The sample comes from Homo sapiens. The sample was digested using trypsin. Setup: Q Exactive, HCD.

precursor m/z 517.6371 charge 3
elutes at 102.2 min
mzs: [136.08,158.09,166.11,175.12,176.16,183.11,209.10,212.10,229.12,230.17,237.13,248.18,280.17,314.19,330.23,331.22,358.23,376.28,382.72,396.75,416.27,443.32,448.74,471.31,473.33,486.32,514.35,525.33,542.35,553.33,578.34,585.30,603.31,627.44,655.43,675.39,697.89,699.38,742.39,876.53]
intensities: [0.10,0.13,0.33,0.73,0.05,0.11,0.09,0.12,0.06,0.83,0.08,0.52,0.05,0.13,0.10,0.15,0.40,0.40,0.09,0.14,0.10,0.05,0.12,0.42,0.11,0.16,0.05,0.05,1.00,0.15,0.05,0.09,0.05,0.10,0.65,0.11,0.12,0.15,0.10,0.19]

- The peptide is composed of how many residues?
  11 residues.

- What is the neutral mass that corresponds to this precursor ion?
  Subtract 1.00728 from the m/z and multiply the result by 3: 1549.889 Da.

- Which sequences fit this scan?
  [TMT6plex]-QIALHAELDRR (0.99)

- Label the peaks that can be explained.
  175.12 (y1), 331.22 (y2), 166.11 (y2^2+), 280.17 (y4^2+), 448.74 (y7^2+), 358.23 (b1), 471.31 (b2), 542.35 (b3), 655.43 (b4), 396.75 (b5^2+), 553.33 (b8^2+), 158.09 (y1-NH3), 314.19 (y2-NH3), 742.39 (y6-NH3), 330.23 (a1), 443.32 (a2), 514.35 (a3), 627.44 (a4), 209.10 (internal-HA), 229.12 (internal-LD), 230.17 (intact tag)

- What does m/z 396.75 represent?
  m/z 396.75 is assigned as b5^2+, that is, the first 5 residues (QIALH), charge 2+.

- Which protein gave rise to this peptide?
  DCC-interacting protein 13-alpha (APPL1, Q9UKG1), residues 624 to 634.